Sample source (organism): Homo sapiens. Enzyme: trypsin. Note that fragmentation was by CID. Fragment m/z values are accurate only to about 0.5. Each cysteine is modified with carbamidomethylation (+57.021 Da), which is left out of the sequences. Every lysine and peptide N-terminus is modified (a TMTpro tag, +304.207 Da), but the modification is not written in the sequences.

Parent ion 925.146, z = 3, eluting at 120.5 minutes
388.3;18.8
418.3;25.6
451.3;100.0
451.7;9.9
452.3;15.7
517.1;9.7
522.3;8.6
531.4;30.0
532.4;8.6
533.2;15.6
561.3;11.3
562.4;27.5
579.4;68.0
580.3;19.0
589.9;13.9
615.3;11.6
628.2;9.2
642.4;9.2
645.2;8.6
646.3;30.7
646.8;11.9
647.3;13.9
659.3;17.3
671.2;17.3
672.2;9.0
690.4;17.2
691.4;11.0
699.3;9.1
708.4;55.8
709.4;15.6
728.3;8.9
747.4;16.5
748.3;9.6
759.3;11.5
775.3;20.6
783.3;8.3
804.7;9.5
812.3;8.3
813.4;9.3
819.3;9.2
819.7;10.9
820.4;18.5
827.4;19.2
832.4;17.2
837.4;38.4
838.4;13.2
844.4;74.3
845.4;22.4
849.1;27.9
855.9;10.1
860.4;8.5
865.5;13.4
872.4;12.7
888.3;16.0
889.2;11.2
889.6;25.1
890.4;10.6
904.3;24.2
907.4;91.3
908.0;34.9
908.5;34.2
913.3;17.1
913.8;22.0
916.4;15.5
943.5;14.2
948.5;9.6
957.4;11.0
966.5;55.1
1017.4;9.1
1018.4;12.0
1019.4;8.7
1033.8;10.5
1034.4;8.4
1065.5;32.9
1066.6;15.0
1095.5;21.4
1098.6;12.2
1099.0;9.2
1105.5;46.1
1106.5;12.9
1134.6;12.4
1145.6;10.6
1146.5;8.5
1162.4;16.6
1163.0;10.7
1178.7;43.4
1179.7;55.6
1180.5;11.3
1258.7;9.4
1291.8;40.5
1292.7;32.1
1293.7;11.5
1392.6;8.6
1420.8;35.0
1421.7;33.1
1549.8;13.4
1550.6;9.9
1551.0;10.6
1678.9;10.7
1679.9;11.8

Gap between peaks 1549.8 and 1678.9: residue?
The step is 129.1; glutamate (E) has residue mass 129.0 and matches it.

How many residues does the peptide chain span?
19 residues.

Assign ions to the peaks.
451.3 y1
579.4 y2
708.4 y3
966.5 y5
1178.7 b9 or y18++
1291.8 b10
837.4 y4
1420.8 b11
1421.7 b11 M+1
1065.5 b8
1292.7 b10 M+1
646.3 b10++ or b3
531.4 b2
562.4 y2-NH3
418.3 b1
1095.5 y6
580.3 y2 M+1
820.4 y4-NH3
690.4 y3-H2O
747.4 b4
709.4 y3 M+1
1066.6 b8 M+1
589.9 b9++
1549.8 b12
838.4 y4 M+1
1679.9 b13 M+1
561.3 y2-H2O
957.4 y13++
1678.9 b13
1033.8 b16++
1550.6 b12 M+1
748.3 b4 M+1
532.4 b2 M+1

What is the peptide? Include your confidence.
IIDTGGGFILEEEEEEEQK
Confidence: secure, 99%

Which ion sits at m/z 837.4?
It is y4 at m/z 837.4: the last 4 residues (EEQK), charge 1+.

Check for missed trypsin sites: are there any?
No.